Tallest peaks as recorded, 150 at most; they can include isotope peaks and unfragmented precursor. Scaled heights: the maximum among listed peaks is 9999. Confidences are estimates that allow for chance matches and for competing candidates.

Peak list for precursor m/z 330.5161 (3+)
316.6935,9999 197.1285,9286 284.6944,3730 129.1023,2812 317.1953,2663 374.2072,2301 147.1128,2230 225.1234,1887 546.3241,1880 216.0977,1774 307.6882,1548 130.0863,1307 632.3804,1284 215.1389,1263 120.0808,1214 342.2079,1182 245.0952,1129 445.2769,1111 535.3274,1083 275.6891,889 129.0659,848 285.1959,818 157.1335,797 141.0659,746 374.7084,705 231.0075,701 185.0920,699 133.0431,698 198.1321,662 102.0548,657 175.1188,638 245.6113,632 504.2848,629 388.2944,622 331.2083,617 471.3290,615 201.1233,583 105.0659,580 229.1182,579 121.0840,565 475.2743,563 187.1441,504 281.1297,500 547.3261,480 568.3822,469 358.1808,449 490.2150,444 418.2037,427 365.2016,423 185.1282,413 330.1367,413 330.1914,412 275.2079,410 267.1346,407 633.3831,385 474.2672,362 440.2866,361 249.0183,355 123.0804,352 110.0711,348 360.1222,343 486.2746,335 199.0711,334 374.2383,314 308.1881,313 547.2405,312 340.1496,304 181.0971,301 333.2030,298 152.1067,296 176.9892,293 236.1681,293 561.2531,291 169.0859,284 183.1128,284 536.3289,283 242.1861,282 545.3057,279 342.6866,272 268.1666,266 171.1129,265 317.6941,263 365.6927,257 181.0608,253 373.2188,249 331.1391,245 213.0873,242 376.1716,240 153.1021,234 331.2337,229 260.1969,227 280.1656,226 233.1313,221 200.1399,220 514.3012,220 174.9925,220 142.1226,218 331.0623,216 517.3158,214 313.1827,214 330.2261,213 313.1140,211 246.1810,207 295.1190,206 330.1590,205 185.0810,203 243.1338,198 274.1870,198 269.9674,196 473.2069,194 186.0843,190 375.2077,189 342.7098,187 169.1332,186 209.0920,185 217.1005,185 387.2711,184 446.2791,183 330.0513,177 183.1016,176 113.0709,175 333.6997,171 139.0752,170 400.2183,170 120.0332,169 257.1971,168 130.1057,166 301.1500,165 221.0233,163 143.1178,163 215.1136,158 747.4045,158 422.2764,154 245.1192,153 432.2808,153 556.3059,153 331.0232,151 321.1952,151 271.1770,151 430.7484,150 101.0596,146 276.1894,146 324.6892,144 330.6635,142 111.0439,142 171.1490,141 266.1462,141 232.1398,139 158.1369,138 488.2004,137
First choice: ELDPM[Oxidation]IKK
How sure: tentative, 50%
Runners-up: ELDPM[Oxidation]LKK (tentative, 50%)
Ions assigned (top candidate): 316.6935 [y5^2+], 284.6944 [y5-64^2+], 129.1023 [y1-18], 317.1953 [y5^2+ isotope], 374.2072 [y6^2+], 147.1128 [y1], 225.1234 [b2-18], 130.0863 [y1-17], 632.3804 [y5], 215.1389 [a2], 342.2079 [y6-64^2+], 535.3274 [y4], 285.1959 [y5-64^2+ isotope], 374.7084 [y6^2+ isotope], 102.0548 [a1], 388.2944 [y3], 471.3290 [y4-64], 568.3822 [y5-64], 358.1808 [int(PM[Oxidation]I)], 365.2016 [y6-18^2+], 275.2079 [y2], 633.3831 [y5 isotope], 360.1222 [int(DPM[Oxidation])], 486.2746 [int(PM[Oxidation]IK)], 340.1496 [b3-18], 236.1681 [y4-64^2+], 536.3289 [y4 isotope], 268.1666 [y4^2+], 317.6941 [y5^2+ 2nd isotope], 365.6927 [y6-17^2+], 517.3158 [y4-18], 243.1338 [b2], 473.2069 [int(LDPM[Oxidation])], 375.2077 [y6^2+ 2nd isotope], 342.7098 [y6-64^2+ isotope], 257.1971 [y2-18], 130.1057 [y1-18 isotope], 747.4045 [y6], 430.7484 [y7^2+]

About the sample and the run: The peptides result from digestion with trypsin. Fragmentation by HCD; spectra measured on Orbitrap Exploris 480.